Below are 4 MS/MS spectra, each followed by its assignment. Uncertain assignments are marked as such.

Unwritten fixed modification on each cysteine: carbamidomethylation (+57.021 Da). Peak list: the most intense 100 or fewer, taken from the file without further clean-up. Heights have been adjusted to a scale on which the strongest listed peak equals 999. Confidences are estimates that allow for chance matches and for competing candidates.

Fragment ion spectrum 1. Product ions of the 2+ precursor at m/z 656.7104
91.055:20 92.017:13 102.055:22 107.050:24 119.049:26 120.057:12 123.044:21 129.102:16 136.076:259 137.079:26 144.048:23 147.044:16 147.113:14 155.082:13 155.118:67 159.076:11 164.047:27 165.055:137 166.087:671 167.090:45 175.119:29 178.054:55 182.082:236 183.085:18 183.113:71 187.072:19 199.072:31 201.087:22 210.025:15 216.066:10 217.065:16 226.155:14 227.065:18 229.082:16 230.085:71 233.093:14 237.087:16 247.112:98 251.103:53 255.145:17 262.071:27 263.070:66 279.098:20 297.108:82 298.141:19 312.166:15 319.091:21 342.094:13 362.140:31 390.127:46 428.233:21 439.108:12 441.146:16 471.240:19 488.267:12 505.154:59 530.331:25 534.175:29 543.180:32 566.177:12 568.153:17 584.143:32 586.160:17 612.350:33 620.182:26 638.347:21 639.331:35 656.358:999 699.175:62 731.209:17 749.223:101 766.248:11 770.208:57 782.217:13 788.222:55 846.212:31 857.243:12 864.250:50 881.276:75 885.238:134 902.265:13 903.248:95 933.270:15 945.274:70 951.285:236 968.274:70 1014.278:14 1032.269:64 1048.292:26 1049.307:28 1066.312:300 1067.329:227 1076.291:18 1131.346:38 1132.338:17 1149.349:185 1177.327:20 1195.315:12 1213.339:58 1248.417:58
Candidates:
1. VM[Oxidation]DSDEDDADY with a sodium ion in place of a proton (+21.982 Da) (unlocalised) (confidence 90%)
Protein: Programmed cell death protein 5 (Pdcd5, P56812)
Peak labels: 102.055 E immonium, 136.076 Y immonium, 137.079 Y immonium 13C, 182.082 y1, 183.085 y1 13C, 183.113 b2-CH4SO, 247.112 b2, 298.141 b3-CH4SO, 319.091 y2, 362.140 b3, 390.127 y3, 439.108 int DDAD[Cation:Na], 505.154 y4, 620.182 y5, 731.209 y6-H2O, 749.223 y6, 864.250 y7, 933.270 y8-H2O, 951.285 y8, 1048.292 y9-H2O, 1066.312 y9, 1131.346 b10, 1149.349 y10-CH4SO, 1213.339 y10

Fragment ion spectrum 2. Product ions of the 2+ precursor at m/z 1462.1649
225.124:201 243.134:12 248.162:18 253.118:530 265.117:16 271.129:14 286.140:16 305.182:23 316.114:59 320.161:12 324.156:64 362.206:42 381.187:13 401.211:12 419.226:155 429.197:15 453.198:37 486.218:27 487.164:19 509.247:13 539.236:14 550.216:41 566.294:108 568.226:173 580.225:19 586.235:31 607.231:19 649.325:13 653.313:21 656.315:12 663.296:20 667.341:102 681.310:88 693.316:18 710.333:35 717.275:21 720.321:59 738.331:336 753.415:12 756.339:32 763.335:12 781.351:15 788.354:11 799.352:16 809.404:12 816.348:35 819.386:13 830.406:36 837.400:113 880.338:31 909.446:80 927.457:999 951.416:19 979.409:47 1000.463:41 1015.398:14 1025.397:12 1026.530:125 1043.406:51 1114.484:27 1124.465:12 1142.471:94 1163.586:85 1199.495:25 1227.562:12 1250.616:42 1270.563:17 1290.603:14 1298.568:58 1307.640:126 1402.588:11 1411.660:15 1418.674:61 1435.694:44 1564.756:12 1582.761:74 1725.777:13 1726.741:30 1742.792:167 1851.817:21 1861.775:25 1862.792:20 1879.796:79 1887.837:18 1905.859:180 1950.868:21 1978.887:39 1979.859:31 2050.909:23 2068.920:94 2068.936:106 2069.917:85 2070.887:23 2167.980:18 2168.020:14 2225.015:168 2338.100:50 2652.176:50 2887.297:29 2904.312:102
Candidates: unassigned

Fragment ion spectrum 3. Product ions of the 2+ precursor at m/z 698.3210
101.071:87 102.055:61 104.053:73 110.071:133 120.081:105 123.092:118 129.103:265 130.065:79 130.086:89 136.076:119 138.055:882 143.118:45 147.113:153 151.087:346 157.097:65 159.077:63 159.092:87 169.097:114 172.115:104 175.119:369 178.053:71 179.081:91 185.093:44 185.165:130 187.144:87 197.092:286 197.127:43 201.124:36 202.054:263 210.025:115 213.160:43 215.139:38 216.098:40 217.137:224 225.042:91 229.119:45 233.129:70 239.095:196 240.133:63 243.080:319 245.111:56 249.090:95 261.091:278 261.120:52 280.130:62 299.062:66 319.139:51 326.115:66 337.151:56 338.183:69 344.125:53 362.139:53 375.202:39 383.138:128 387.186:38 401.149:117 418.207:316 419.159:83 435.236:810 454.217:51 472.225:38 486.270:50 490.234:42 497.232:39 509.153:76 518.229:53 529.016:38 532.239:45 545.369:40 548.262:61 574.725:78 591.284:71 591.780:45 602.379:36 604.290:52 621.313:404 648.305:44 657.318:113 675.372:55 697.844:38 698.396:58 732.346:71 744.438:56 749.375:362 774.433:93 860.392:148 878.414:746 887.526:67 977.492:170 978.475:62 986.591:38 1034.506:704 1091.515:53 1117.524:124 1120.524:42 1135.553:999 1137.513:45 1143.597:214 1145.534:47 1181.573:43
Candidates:
1. [Acetyl]-AM[Oxidation]TGVEQWPYR (confidence 90%)
Modifications: acetylation on the N-terminus and oxidation on M2
Intensity explained: 54%
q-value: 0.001
Protein: T-complex protein 1 subunit gamma (Cct3, P80318)
Order not fixed by the main ion series: A1-M2
Peak labels: 101.071 Q immonium, 102.055 E immonium, 104.053 M immonium, 129.103 int GV-CO, 136.076 Y immonium, 157.097 int GV, 159.077 int TG, 159.092 W immonium, 175.119 y1, 197.092 b2-CH4SO, 201.124 int VE-CO, 229.119 int VE, 243.080 b2-H2O, 249.090 int M[Oxidation]T, 261.091 b2, 338.183 y2, 344.125 b3-H2O, 362.139 b3, 387.186 int TGVE, 401.149 b4-H2O, 418.207 y3-NH3, 419.159 b4, 435.236 y3, 490.234 a5, 518.229 b5, 604.290 y4-NH3, 621.313 y4, 732.346 y5-NH3, 749.375 y5, 878.414 y6, 977.492 y7, 1034.506 y8, 1135.553 y9

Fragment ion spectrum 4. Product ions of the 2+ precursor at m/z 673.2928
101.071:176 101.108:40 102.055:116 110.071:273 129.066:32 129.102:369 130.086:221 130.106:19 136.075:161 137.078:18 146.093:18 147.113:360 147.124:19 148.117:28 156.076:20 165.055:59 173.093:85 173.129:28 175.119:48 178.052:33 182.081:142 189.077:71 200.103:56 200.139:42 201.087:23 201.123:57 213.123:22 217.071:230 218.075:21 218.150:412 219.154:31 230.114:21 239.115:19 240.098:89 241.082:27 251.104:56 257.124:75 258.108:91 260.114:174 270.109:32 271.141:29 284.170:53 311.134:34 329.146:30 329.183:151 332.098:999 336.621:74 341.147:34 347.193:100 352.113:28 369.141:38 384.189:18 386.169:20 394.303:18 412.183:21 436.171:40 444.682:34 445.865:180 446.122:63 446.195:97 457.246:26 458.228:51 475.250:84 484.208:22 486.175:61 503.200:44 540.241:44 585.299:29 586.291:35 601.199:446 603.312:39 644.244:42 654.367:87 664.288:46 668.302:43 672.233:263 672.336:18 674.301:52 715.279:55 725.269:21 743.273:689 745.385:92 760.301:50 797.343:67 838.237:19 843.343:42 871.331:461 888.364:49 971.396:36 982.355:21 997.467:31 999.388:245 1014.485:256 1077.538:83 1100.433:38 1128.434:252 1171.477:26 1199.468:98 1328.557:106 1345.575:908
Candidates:
1. HGDPGDAAQQEAK with a sodium ion in place of a proton (+21.982 Da) (unlocalised) (confidence 90%)
Protein: Programmed cell death protein 5 (Pdcd5, P56812)
Peak labels: 101.071 Q immonium, 101.108 K immonium, 102.055 E immonium, 110.071 H immonium, 129.102 y1-H2O, 130.086 y1-NH3, 130.106 y1-H2O 13C, 147.113 y1, 148.117 y1 13C, 173.093 int EA-CO, 200.103 int AQ, 200.139 y2-H2O, 201.087 int EA, 201.123 y2-NH3, 218.150 y2, 219.154 y2 13C, 230.114 int QE-CO, 240.098 int QE-H2O, 257.124 int QQ, 258.108 int QE, 270.109 int PGD, 271.141 int AAQ, 311.134 int QEA-H2O, 329.146 int QEA, 329.183 y3-H2O, 332.098 b3, 336.621 b7^2+, 341.147 int PGDA, 347.193 y3, 386.169 int QQE, 412.183 int PGDAA, 436.171 b9^2+, 457.246 y4-H2O, 458.228 y4-NH3, 475.250 y4, 486.175 b5, 540.241 int PGDAAQ, 585.299 y5-H2O, 601.199 b6, 603.312 y5, 664.288 precursor-H2O^2+, 715.279 a8, 725.269 b8-H2O, 743.273 b8, 745.385 y7, 871.331 b9, 971.396 a10, 982.355 b10-NH3, 997.467 y10-NH3, 999.388 b10, 1014.485 y10, 1100.433 a11, 1128.434 b11, 1171.477 a12, 1199.468 b12, 1345.575 precursor

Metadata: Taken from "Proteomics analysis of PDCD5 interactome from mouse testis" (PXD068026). The sample analysed here came from Mus musculus. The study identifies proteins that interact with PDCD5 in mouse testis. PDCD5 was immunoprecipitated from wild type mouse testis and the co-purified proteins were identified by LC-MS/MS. The digestion used trypsin. Note that the instrument was Q Exactive Plus. The software merged each recognised isotope cluster into one peak at charge 1.